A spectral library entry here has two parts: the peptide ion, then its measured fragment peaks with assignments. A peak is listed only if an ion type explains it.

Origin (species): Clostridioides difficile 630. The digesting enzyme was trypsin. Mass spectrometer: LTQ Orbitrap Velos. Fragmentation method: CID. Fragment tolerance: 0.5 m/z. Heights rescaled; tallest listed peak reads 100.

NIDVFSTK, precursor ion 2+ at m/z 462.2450
200.12 = 23 <a2>
228.08 = 17 <b2>
442.17 = 4 <b4>
453.52 = 25 <prec-18(2+)>
482.36 = 6 <y4>
581.38 = 6 <y5>
696.39 = 100 <y6>
697.30 = 3 <y6 isotope>
Confidence in the match: 0.85

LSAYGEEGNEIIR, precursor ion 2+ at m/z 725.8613
401.31 = 6 <y3>
407.22 = 7 <a4>
590.33 = 20 <y10(2+)>
603.38 = 10 <b6-18>
621.43 = 6 <b6>
625.79 = 28 <y11(2+)>
644.49 = 7 <y5>
669.34 = 9 <y12(2+)>
684.42 = 9 <y6-17>
701.41 = 37 <y6>
702.53 = 8 <y6 isotope>
716.52 = 100 <prec-18(2+)>
750.41 = 6 <b7>
807.48 = 11 <b8>
830.39 = 27 <y7>
831.43 = 6 <y7 isotope>
959.41 = 15 <y8>
1016.55 = 53 <y9>
1017.56 = 10 <y9 isotope>
1179.67 = 13 <y10>
1276.79 = 6 <b12>
Confidence in the match: 0.99